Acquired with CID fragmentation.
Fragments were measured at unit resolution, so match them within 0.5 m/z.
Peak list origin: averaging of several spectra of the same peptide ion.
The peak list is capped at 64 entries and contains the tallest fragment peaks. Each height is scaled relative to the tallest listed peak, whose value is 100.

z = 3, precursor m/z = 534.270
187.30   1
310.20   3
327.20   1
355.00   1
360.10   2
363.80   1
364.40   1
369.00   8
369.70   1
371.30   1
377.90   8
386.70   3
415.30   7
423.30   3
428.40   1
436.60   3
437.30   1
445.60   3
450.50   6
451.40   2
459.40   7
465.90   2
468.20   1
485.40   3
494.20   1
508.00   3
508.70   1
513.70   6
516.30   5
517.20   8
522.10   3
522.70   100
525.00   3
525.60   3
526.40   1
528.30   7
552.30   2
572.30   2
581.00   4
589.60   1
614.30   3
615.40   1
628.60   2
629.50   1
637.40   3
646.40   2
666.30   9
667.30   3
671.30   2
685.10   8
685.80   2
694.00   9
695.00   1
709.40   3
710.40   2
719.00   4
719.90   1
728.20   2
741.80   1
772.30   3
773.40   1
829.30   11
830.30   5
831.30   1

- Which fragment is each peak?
  y2 +YK (310.20), y3 +I (423.30), y4 +E (552.30), y5 +N (666.30), y6 +Y (829.30), y6++ (415.30), y7++ +T (465.90), y11++ (694.00), b5 (614.30), b7 +GT (772.30), b7++ (386.70), b5 13C (615.40), y5 13C (667.30), b7 13C (773.40), y6 13C (830.30)

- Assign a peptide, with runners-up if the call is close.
  TLRENGTYNEIYK - 99%

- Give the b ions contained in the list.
  b5 and b7.

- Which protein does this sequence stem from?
  Glutamine-binding periplasmic protein (glnH, P0AEQ3), residues 228 to 240.

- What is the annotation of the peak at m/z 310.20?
  The annotation at m/z 310.20 is y2, which stands for the last 2 residues (YK), charge 1+.

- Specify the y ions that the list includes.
  y2, y3, y4, y5, y6, y7 and y11.